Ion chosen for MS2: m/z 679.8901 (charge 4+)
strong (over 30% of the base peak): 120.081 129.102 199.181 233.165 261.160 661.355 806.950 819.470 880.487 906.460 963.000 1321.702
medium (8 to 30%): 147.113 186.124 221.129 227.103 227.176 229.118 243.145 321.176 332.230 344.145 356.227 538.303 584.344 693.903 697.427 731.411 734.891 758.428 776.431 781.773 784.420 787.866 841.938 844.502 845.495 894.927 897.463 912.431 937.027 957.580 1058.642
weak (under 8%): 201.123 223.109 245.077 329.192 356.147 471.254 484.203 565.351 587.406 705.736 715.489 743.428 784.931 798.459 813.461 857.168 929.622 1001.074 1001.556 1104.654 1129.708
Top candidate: FLIDINKLFPEEQAETLKAAIGKK
Reliability: low
Other candidates: FLIDINKLFPEEQAETIKAAIGKK (low)
The I/L forms fit the peaks equally well.
Precursor neutral mass: 2715.531 Da
Marked peaks (top candidate): 120.081 imm. F, 806.950 y15++, 233.165 a2, 819.470 y22+++, 199.181 internal-LI-CO, 261.160 b2, 880.487 y16++, 129.102 y1-H2O, 781.773 y21+++, 227.176 internal-LI, 538.303 y15+++, 937.027 y17++, 844.502 b7, 957.580 b8, 186.124 internal-GK, 147.113 y1, 693.903 y13++, 758.428 y14++, 584.344 b5-H2O, 227.103 internal-PE, 243.145 internal-NK, 332.230 y3, 229.118 internal-ID, 705.736 y19+++, 743.428 y20+++, 1129.708 y11, 1104.654 b9, 929.622 y9, 715.489 y7, 857.168 y23+++, 1001.074 y18++, 471.254 b4-H2O, 201.123 internal-ID-CO, 484.203 internal-PEEQ, 565.351 y11++, 356.147 internal-PEE

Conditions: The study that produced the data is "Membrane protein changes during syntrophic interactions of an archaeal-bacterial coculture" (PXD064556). The study covers Nitratidesulfovibrio vulgaris str. Hildenborough and Methanococcus maripaludis S2. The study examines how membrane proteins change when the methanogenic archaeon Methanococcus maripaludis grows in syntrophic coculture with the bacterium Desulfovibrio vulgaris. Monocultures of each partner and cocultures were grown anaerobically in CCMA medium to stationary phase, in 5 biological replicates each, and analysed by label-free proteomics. Conditions of this sample: treatment: monoculture; material: whole cells; medium: CCMA medium, anaerobic, 37 °C; time: stationary phase. Proteins were cut into peptides with trypsin. Run on Orbitrap Exploris 480, fragmented with HCD.